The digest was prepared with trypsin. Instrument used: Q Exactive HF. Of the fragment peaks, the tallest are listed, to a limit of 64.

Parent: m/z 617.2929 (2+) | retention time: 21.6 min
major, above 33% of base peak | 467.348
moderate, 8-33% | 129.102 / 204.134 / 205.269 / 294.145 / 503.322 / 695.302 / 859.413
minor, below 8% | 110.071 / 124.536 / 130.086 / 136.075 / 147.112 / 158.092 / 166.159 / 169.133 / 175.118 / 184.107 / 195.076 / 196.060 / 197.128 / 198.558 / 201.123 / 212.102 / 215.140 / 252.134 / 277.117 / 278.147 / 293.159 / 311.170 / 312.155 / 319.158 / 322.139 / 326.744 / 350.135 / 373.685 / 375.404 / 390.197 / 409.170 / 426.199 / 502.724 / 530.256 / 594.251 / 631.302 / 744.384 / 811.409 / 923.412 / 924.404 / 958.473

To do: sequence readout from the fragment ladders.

The 2+ precursor ion, m/z 617.2929, has neutral mass 1232.571 Da.

y-ion series, C-terminus onward, starting at 19.018 (water plus a proton):
y1 147.112: +128.094 = K
y2 204.134: +57.022 = G
y3 319.158: +115.024 = D
y4 390.197: +71.039 = A
y6 594.251: +204.054 = possibly C + T, or G + M(+15.99)
y7 695.302: +101.051 = T
y9 923.412: +228.110 = possibly D + L/I, or E + V, or M + P
The last y ion falls 310.17 short of MH+, which corresponds to a gap (residues unknown)

b series (read from the N-terminus; start 1.007, a proton):
b2 212.102: +211.095 = possibly N + P
b3 311.170: +99.068 = V
b4 426.199: +115.029 = D

Across the two ladders, b 426.199 to the complement of y 695.302: 113.08 = L/I

That gives <211.095>VDLT<204.054>ADGK; these steps do not settle the rest. Each L may be isoleucine.

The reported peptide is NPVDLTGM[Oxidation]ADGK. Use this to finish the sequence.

211.095 = NP (calculated 211.096)
204.054 = GM[Oxidation] (calculated 204.057)
Peptide mass: 1232.571 Da (calculated).

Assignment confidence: 99%
Peak identities:
- 294.145: b_3-NH3
- 129.102: y_1-H2O
- 204.134: y_2
- 859.413: y_9-CH4SO
- 695.302: y_7
- 923.412: y_9
- 631.302: y_7-CH4SO
- 311.170: b_3
- 184.107: a_2
- 212.102: b_2
- 594.251: y_6
- 312.155: PVD internal
- 195.076: b_2-NH3
- 147.112: y_1
- 744.384: y_8-CH4SO
- 130.086: y_1-NH3
- 530.256: y_6-CH4SO
- 390.197: y_4
- 409.170: b_4-NH3
- 319.158: y_3
- 293.159: b_3-H2O
- 426.199: b_4